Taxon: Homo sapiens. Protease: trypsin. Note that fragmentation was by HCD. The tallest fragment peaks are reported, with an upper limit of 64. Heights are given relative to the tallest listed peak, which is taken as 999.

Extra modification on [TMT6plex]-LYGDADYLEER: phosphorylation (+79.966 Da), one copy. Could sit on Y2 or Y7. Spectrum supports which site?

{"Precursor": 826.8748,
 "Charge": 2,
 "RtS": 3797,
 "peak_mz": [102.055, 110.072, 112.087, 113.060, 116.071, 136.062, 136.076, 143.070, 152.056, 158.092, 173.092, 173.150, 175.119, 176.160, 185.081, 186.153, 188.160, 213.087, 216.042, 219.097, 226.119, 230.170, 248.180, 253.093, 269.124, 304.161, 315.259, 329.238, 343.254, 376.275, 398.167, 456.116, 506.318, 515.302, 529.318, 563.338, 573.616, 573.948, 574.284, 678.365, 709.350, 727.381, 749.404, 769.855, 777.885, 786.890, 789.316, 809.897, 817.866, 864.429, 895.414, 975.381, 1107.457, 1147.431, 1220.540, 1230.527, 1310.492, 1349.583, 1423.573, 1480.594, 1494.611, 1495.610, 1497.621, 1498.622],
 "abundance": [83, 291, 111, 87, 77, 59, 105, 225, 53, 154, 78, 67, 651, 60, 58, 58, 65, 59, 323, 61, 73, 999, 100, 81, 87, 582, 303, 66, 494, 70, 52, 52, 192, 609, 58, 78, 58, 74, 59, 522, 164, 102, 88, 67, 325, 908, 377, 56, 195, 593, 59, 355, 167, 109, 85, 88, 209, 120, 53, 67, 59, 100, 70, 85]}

The residue carrying it is Y7: [TMT6plex]-LYGDADY[Phospho]LEER. Y7 accounts for b4 at 678.365, y5 at 789.316 and b6 at 864.429, which Y2 cannot do.

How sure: 0.99
Fragment assignments: 102.055 = imm E | 112.087 = imm R-NH3 | 136.076 = imm Y | 158.092 = y1-NH3 | 175.119 = y1 | 216.042 = imm Y(ph) | 230.170 = cleaved tag | 304.161 = y2 | 315.259 = a1 | 343.254 = b1 | 506.318 = b2 | 563.338 = b3 | 678.365 = b4 | 749.404 = b5 | 777.885 = precursor-H3PO4^2+ | 789.316 = y5 | 817.866 = precursor-H2O^2+ | 864.429 = b6 | 975.381 = y7 | 1107.457 = b7 | 1147.431 = y9 | 1220.540 = b8 | 1310.492 = y10 | 1349.583 = b9